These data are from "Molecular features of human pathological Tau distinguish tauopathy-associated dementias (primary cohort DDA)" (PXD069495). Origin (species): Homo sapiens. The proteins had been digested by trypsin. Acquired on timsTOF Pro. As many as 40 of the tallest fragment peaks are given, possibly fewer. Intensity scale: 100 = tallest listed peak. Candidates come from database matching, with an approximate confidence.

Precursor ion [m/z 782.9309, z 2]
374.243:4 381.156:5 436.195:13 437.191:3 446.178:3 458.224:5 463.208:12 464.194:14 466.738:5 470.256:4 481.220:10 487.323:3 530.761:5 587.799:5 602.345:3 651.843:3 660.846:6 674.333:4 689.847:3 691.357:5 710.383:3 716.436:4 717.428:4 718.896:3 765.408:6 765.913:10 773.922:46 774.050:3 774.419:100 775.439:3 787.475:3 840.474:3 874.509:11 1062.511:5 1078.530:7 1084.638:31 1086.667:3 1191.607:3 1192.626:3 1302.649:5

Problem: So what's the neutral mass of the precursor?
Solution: 1563.847 Da, where the mass equals 2 times (m/z − 1.00728).

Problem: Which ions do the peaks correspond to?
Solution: 374.243 (y(3)+ +QVK), 487.323 (y(4)+ +I), 716.436 (y(6)+ +TQ), 787.475 (y(7)+ +A), 874.509 (y(8)+ +S), 1084.638 (y(10)+ +PL), 718.896 (y(13)++ +QSH), 481.220 (b(4)+), 691.357 (b(6)+ +PL), 1078.530 (b(10)+), 1191.607 (b(11)+ +I), 602.345 (y(11)-H2O++), 710.383 (y(13)-NH3++), 463.208 (b(4)-H2O+), 464.194 (b(4)-NH3+), 674.333 (b(6)-NH3+), 466.738 (b(9)-H2O++), 530.761 (b(10)-H2O++), 587.799 (b(11)-NH3++), 1302.649 (b(12)-NH3+), 651.843 (b(12)-NH3++), 773.922 (p-H2O++), 774.419 (p-NH3++)

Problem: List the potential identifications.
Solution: QQSHPLSATQIQVK
Match confidence: 99%

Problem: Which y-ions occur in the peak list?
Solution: y3, y4, y6, y7, y8, y10 and y13.

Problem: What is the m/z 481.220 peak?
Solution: The annotation at m/z 481.220 is b(4)+, which stands for the first 4 residues (QQSH), charge 1+.

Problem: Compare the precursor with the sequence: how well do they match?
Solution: Error +6.6 ppm vs. calculated m/z 782.9257.

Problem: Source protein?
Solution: Spectrin alpha chain, non-erythrocytic 1 (SPTAN1, Q13813), residues 322 to 335.